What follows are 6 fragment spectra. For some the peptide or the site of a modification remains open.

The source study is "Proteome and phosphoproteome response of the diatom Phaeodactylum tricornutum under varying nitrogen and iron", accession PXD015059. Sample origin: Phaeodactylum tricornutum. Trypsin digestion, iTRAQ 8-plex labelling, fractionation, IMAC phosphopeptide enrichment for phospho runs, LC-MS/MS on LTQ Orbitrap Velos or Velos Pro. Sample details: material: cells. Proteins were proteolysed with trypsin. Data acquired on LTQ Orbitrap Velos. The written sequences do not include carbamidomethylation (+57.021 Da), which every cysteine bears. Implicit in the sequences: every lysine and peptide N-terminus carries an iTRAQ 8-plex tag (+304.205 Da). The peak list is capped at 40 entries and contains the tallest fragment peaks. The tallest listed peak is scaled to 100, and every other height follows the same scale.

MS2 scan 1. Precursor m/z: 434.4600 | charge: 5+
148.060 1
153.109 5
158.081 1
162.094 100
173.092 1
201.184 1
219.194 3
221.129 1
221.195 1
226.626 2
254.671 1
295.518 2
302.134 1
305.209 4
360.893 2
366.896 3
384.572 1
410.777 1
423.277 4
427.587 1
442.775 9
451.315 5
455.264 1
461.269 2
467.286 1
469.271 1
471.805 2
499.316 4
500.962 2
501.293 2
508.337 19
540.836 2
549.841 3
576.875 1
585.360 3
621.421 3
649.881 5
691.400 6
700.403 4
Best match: M[+15.9949]KLTAETFLGK isolated at M+1
Confidence in the match: 99%
Modifications: oxidation on M1; Cleavages seen: 9 of 10
Peak annotations:
ion	m/z
y1	451.315
y2	508.337
y2++	254.671
y3	621.421
b2++	442.775
b3++	499.316
b4++	549.841
b5++	585.360
b6++	649.881
b7++	700.403
b4-H2O++	540.836
b7-H2O++	691.400
int(TAE)	302.134
cleaved tag	305.209

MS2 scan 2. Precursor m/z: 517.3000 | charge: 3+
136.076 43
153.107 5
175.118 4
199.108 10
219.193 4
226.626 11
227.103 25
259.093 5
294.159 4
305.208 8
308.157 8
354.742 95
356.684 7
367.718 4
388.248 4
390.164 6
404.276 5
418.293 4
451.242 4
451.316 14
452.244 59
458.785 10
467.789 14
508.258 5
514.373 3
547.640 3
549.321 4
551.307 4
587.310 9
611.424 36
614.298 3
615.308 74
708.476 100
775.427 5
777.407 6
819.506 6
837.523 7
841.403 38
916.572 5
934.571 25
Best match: M[+15.9949]YPEPPLLIR isolated at M+1
Confidence in the match: 99%
Modifications: oxidation on M1; Cleavages seen: 7 of 9
Peak annotations:
ion	m/z
y1	175.118
y4	514.373
y5	611.424
y6	708.476
y6++	354.742
y7	837.523
y8	934.571
y8++	467.789
y9++	549.321
b1	452.244
b2	615.308
b4	841.403
y7-H2O	819.506
y8-H2O	916.572
y8-H2O++	458.785
b4-CH4SO	777.407
a2	587.310
int(PE-CO)	199.108
int(PE)	227.103
int(YPE)	390.164
immonium Y	136.076

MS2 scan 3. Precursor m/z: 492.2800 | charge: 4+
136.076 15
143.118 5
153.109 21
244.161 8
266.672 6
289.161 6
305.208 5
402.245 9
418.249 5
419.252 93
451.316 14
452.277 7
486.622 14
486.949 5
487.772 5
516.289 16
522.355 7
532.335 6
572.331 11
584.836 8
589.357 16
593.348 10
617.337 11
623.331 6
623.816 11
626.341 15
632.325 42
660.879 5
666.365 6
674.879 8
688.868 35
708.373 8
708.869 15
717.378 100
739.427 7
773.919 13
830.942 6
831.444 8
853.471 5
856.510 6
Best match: NLGIERPTYTNLNR isolated at M+1
Confidence in the match: 99%
Modifications: only the fixed ones; Cleavages seen: 9 of 13
Peak annotations:
ion	m/z
y2	289.161
y3	402.245
y4	516.289
y5	617.337
y10++	632.325
y11++	688.868
y12++	717.378
y13++	773.919
b1	419.252
b2	532.335
b3	589.357
b8++	593.348
b9++	674.879
y10-NH3++	623.816
y12-H2O++	708.373
y12-NH3++	708.869
b3-NH3	572.331
b8-NH3++	584.836
b9-NH3++	666.365
parent-NH3++++	487.772
immonium Y	136.076

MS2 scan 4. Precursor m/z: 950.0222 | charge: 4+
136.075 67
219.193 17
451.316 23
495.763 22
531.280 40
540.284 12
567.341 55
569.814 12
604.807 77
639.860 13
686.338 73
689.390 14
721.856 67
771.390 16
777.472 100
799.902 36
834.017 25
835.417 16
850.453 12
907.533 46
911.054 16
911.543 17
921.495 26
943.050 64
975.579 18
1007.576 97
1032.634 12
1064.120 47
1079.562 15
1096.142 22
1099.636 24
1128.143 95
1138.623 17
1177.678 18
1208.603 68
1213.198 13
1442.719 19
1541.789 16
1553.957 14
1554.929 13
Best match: YVPDAASAEYAVGAIEAM[+15.9949]LPAILQAANPARK isolated at M+1
Confidence in the match: 99%
Modifications: oxidation on M18; Cleavages seen: 16 of 30
Peak annotations:
ion	m/z
y1	451.316
y12	1553.957
y12++	777.472
y13++	834.017
y14++	907.533
y15++	943.050
y16++	1007.576
y17++	1064.120
y18++	1099.636
y19++	1128.143
y20++	1177.678
y21++	1213.198
b2	567.341
b5	850.453
b6	921.495
b8	1079.562
b9	1208.603
b11	1442.719
b12	1541.789
y15-CH4SO++	911.054
y16-CH4SO++	975.579
y19-CH4SO++	1096.142
immonium Y	136.075

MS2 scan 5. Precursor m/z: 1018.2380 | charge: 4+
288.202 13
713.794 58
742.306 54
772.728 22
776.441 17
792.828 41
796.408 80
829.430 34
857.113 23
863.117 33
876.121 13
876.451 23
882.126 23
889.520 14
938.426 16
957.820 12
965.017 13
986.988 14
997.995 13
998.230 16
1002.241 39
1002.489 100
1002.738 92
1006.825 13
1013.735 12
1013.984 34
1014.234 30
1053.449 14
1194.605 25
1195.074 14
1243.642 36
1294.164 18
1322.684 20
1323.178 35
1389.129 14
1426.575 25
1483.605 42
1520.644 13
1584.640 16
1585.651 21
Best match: DTALAIGSM[+15.9949]LGLVDREHSEAVTGPEMDSM[+31.9898]SEAELR
Confidence in the match: 25%
Alternatives: DTALAIGSM[+15.9949]LGLVDREHSEAVTGPEM[+31.9898]DSMSEAELR 15%
Too few site-determining ions to place the modification firmly.
Peak annotations, taking the likeliest candidate:
ion	m/z
y2	288.202
y12	1426.575
y12++	713.794
y13	1483.605
y13++	742.306
y14	1584.640
y14++	792.828
y25++	1389.129
b5	776.441
b6	889.520
b19+++	772.728
b20+++	796.408
b21++	1243.642
b21+++	829.430
b22++	1294.164
b22+++	863.117
b23++	1322.684
b23+++	882.126
parent-CH4SO++++	1002.241
parent-H2O++++	1013.735
parent-NH3++++	1013.984
parent-CH4SO++++ 13C	1002.489
parent-CH4SO++++ 13C2	1002.738
parent-NH3++++ 13C	1014.234
b23++ 13C	1323.178
y14 13C	1585.651

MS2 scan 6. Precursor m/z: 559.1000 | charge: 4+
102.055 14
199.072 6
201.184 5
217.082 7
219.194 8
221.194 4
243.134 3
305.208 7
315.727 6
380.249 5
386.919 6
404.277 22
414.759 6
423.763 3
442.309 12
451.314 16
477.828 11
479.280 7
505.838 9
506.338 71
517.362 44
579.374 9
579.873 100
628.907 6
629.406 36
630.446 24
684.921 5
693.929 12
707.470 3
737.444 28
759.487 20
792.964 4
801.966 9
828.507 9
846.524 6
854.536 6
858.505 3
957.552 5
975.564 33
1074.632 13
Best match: VLLESEVFGAKK isolated at M+1
Confidence in the match: 99%
Modifications: only the fixed ones; Cleavages seen: 11 of 11
Peak annotations:
ion	m/z
y1	451.314
y2++	442.309
y3++	477.828
y4++	506.338
y5++	579.873
y5+++	386.919
y6++	629.406
y7++	693.929
y8++	737.444
y9++	801.966
y10++	858.505
b1	404.277
b2	517.362
b3	630.446
b4	759.487
b5	846.524
b6	975.564
b7	1074.632
y7-H2O++	684.921
y9-H2O++	792.964
b5-H2O	828.507
b6-H2O	957.552
int(ES-H2O)	199.072
int(ES)	217.082
int(LE)	243.134
immonium E	102.055
cleaved tag	305.208